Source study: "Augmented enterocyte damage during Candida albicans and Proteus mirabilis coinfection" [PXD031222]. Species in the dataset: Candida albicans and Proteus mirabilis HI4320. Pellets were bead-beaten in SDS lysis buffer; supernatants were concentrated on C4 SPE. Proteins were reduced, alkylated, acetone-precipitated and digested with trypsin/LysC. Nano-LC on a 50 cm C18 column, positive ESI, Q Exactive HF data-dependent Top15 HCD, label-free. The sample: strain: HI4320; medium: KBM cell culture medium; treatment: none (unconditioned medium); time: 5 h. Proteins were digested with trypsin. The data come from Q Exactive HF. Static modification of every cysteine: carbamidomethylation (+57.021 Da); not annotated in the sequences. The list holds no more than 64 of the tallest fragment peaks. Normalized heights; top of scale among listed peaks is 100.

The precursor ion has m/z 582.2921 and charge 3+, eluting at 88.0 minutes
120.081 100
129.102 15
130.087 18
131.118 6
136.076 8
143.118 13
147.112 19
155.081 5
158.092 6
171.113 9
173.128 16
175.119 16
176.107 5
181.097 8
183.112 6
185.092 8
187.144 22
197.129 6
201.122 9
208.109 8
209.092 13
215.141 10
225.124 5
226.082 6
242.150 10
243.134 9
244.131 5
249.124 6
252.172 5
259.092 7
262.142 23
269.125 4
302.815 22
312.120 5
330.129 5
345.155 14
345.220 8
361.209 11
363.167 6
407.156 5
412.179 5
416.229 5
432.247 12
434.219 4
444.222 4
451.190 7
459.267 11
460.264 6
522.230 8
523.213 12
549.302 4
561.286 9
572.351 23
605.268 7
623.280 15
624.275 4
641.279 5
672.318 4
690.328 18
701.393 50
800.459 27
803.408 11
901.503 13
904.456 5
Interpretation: QPENATVTTLEEAVDK
Est. probability: 0.99
Could also be: none
Elemental formula: C73H121N19O30; Mass error: +1.0 ppm; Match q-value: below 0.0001; Protein: Carbamoyl phosphate synthase large chain (carB, B4F2U1); Location: 689-704; Taxon: Proteus mirabilis; Measured neutral mass: 1743.854 Da; Residues whose order the peaks leave open: Q1-T6, V7-T8
Explained peaks:
ion	m/z
y1+ +K	147.112
y2+ +D	262.142
y3+ +V	361.209
y4+ +A	432.247
y5+ +E	561.286
y6+ +E	690.328
y7+ +L	803.408
y8+ +T	904.456
b6+	641.279
y1-H2O+	129.102
y1-NH3+	130.087
y2-H2O+	244.131
y6-H2O+	672.318
y8-NH3++	444.222
b2-H2O+	208.109
b2-NH3+	209.092
b4-H2O+	451.190
b5-H2O+	522.230
b5-NH3+	523.213
b6-H2O+	623.280
internal EEA-H2O	312.120
internal EEA	330.129
internal PENA	412.179
Another precursor seems to contribute: GGFTVELNGIR/2 at m/z 581.81, with y1+ 175.119, y3+ 345.220, b4+ 363.167, y4+ 459.267, y5+ 572.351, y6+ 701.393, y7+ 800.459, y8+ 901.503